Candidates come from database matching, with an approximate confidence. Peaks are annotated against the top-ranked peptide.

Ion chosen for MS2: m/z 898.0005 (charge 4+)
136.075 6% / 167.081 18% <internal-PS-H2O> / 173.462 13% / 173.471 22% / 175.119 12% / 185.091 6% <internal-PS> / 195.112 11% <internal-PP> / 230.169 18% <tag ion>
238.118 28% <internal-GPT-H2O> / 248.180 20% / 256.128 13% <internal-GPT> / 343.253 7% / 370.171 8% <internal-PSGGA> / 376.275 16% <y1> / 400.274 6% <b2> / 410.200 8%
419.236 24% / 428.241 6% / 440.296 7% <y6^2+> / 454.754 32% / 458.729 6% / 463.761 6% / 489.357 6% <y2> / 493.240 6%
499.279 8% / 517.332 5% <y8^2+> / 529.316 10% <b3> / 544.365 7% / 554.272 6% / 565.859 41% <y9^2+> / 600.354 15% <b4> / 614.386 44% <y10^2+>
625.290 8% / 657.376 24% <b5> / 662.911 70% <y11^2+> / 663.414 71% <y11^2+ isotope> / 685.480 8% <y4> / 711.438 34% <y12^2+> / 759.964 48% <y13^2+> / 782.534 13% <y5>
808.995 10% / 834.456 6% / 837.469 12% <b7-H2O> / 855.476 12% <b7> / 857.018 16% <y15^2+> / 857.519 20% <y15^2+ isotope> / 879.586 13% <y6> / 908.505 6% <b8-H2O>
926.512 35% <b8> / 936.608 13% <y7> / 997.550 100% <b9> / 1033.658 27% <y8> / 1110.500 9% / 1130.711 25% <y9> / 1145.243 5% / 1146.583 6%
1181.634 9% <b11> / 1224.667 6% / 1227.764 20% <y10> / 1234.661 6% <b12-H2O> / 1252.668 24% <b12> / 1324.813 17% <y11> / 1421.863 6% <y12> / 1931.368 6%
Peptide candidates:
- [TMT6plex]-AVEAGPTAAPSAPSAPSGGAPPPPPPPPGPPPVLK[TMT6plex]	almost certain
PTMs: a TMT 6/10/11-plex tag on the N-terminus and a TMT 6/10/11-plex tag on K35
Formula: C160[13C]8H264N38[15N]2O46
Calculated monoisotopic mass: 3587.9757 Da
Mass error: -0.8 ppm
Explained intensity: 78%
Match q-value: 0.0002
Organism: Chaetomium thermophilum

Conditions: Species: Thermochaetoides thermophila. Sample conditions: strain: CGMCC 3.17990; material: mycelium; medium: CCM medium; time: 3 days growth; temperature: 30, 50 and 55 °C mixed in one TMT set; fraction: 9. Proteins were digested with trypsin. Spectra from Q Exactive Plus, fragmentation method HCD.